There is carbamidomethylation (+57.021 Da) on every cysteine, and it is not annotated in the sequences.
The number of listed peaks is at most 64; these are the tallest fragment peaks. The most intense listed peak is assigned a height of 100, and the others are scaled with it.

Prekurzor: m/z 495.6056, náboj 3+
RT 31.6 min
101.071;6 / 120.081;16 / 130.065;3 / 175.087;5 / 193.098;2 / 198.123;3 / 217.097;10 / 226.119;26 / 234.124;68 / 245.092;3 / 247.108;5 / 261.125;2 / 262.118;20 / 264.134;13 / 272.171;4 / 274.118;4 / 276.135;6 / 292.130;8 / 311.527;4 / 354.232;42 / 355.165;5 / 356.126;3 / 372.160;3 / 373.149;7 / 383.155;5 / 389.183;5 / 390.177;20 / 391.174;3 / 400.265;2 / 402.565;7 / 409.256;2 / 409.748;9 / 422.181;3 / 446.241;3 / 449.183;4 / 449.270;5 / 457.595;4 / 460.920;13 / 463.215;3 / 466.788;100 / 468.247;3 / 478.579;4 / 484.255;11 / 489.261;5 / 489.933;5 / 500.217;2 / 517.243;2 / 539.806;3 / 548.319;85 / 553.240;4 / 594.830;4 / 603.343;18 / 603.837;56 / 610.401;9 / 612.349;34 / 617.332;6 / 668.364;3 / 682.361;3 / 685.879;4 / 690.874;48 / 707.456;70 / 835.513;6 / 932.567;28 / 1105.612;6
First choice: NFQYPQPPLKPR
Match probability: 99%
Alternative assignments: n/a
Mods: none | Precursor error: +0.9 ppm | Bonds covered: 9 of 11 | Measured neutral mass: 1483.795 Da | Order not fixed by the main ion series: P8-L9, P11-R12
Peak annotations:
| m/z | ion |
|---|---|
| 101.071 | imm(Q) |
| 120.081 | imm(F) |
| 198.123 | int. PQ-CO |
| 226.119 | int. PQ |
| 234.124 | a2 |
| 245.092 | b2-NH3 |
| 261.125 | int. YP |
| 262.118 | b2 |
| 264.134 | int. QY-CO |
| 272.171 | y2 |
| 276.135 | int. FQ |
| 292.130 | int. QY |
| 354.232 | y6 2+ |
| 373.149 | b3-NH3 |
| 389.183 | int. QYP |
| 390.177 | b3 |
| 400.265 | y3 |
| 409.748 | y7-NH3 2+ |
| 466.788 | y8 2+ |
| 489.933 | p-NH3 3+ |
| 517.243 | int. QYPQ |
| 539.806 | y9-NH3 2+ |
| 548.319 | y9 2+ |
| 553.240 | b4 |
| 603.837 | y10-NH3 2+ |
| 610.401 | y5 |
| 612.349 | y10 2+ |
| 685.879 | y11 2+ |
| 707.456 | y6 |
| 835.513 | y7 |
| 932.567 | y8 |

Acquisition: Experimental condition: run type: standard. The technique used to fragment the peptides was HCD. Sample: chemically synthesised peptides.